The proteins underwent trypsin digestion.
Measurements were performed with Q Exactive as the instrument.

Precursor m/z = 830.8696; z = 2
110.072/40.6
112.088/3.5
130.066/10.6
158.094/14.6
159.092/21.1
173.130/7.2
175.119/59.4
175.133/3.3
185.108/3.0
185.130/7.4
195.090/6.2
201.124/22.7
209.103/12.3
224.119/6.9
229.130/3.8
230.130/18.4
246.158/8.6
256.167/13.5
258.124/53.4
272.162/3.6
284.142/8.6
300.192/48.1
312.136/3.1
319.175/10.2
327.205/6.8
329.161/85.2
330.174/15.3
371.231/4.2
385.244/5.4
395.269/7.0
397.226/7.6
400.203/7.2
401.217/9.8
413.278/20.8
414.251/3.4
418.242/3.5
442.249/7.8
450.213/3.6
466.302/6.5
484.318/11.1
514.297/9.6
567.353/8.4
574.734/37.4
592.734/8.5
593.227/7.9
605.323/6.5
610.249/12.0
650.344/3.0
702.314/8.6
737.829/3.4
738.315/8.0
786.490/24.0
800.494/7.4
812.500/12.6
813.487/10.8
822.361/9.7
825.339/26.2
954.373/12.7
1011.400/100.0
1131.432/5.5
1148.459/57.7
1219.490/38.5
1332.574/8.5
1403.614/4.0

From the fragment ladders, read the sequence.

The precursor ion at m/z 830.8696 carries charge 2+, so its neutral mass is 1659.725 Da.

With water plus a proton (19.018) as the starting point, the y ladder from the C-terminus reads:
y1 175.119: +156.101 = R
y3 319.175: +144.056 = a gap that may be G + S (this step gives no order)
y4 450.213: +131.038 = M
y5 610.249: +160.036 = C(+57.02)
y6 738.315: +128.066 = Q
y7 825.339: +87.024 = S
y8 954.373: +129.034 = E
y9 1011.400: +57.027 = G
y10 1148.459: +137.059 = H
y11 1219.490: +71.031 = A
y12 1332.574: +113.084 = L/I
y13 1403.614: +71.040 = A
From: last y ion; to: whole peptide (MH+); difference: 257.12 = a gap that may be A + W, or E + K, or E + Q (this step gives no order)

Stepping through the b ions from the N-terminus, beginning from a proton (1.007):
b2 258.124: +257.117 = a gap that may be A + W, or E + Q (this step gives no order)
b3 329.161: +71.037 = A
b4 442.249: +113.088 = L/I
b6 650.344: +208.095 = a gap that may be A + H (this step gives no order)

What the steps support is <257.117>ALAHGESQC[+57.0215]M<144.056>R; they leave the rest open. I and L are not distinguished.

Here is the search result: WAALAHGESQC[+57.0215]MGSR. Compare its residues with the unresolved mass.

WA accounts for the 257.117 gap (calc. 257.116).
GS accounts for the 144.056 gap (calc. 144.053).
The peptide's calculated mass is 1659.725 Da.

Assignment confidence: 99%
Peak assignments: [(1011.40, "y_9"), (329.16, "b_3"), (175.12, "y_1"), (1148.46, "y_10"), (258.12, "b_2"), (110.07, "immonium H"), (1219.49, "y_11"), (574.73, "y_10^2+"), (825.34, "y_7"), (159.09, "immonium W"), (230.13, "a_2"), (158.09, "y_1-NH3"), (256.17, "internal AAL"), (954.37, "y_8"), (209.10, "internal AH"), (610.25, "y_5"), (319.18, "y_3"), (822.36, "precursor-NH3^2+"), (702.31, "y_13^2+"), (1332.57, "y_12"), (738.32, "y_6"), (593.23, "y_5-NH3"), (442.25, "b_4"), (185.13, "internal AL"), (327.21, "internal AALA"), (195.09, "internal HG"), (1131.43, "y_10-NH3"), (1403.61, "y_13"), (450.21, "y_4"), (112.09, "immonium R-NH3"), (737.83, "y_14^2+"), (414.25, "a_4"), (650.34, "b_6")]